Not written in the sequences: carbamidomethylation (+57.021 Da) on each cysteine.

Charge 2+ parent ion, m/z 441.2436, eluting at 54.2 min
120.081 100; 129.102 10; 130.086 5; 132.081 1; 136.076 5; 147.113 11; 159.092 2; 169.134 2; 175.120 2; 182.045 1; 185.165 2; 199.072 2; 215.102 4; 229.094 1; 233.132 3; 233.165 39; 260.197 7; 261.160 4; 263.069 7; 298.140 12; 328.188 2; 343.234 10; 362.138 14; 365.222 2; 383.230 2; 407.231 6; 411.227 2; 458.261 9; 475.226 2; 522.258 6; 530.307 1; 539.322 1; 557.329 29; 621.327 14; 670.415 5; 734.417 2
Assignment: FIVDM(ox)IK
Reliability: 99%
Formula: C41H68N8O11S
Calculated monoisotopic mass: 880.4728 Da
Precursor mass error: -0.2 ppm
Explained intensity: 87%
Bonds covered: 6 of 6
Precursor neutral mass: 880.473 Da
Fragment matches: 147.11 = y1; 260.20 = y2; 407.23 = y3; 522.26 = y4; 621.33 = y5; 734.42 = y6; 261.16 = b2; 129.10 = y1-H2O; 130.09 = y1-NH3; 343.23 = y3-CH4SO; 458.26 = y4-CH4SO; 557.33 = y5-CH4SO; 670.42 = y6-CH4SO; 233.17 = a2; 215.10 = int VD; 263.07 = int DM(ox); 328.19 = int IVD; 362.14 = int VDM(ox); 475.23 = int IVDM(ox); 120.08 = immonium F

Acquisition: Digestion: trypsin. The spectra were recorded on Q Exactive.